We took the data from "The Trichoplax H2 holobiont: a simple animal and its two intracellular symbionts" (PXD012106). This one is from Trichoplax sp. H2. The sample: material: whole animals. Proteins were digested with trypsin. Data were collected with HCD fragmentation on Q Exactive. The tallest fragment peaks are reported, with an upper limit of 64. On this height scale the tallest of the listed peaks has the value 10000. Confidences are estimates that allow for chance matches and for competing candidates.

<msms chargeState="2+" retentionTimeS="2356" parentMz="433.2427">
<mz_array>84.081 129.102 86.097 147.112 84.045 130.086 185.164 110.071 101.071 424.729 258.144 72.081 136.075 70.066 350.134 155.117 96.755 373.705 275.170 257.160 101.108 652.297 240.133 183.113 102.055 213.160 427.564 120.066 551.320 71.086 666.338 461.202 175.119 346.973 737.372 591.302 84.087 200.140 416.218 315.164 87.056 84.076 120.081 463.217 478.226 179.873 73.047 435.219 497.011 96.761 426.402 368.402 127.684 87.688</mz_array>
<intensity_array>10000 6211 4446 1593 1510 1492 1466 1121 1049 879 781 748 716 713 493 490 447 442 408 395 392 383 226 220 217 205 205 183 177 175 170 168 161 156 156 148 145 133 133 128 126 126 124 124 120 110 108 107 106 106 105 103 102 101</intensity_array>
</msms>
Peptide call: KADYLQK (0.99)
Formula: C39H64N10O12 | Precursor error: +0.4 ppm | From protein: Probable glycerol kinase (TRIADDRAFT_20207, B3RIG4) | Location: 130-136 | Precursor neutral mass: 864.471 Da | Residues the ladder does not order: none
Interpreted peaks: 84.045 is imm(Q-NH3), 84.081 is imm(K-NH3), 86.097 is imm(L/I), 101.071 is imm(Q), 101.108 is a1, 129.102 is y1-H2O, 130.086 is y1-NH3, 136.075 is imm(Y), 147.112 is y1, 183.113 is b2-NH3, 200.140 is b2, 257.160 is y2-H2O, 258.144 is y2-NH3, 275.170 is y2, 315.164 is b3, 350.134 is int ADY, 424.729 is prec-NH3++, 461.202 is b4-NH3, 463.217 is int ADYL, 478.226 is b4, 551.320 is y4, 591.302 is b5, 666.338 is y5, 737.372 is y6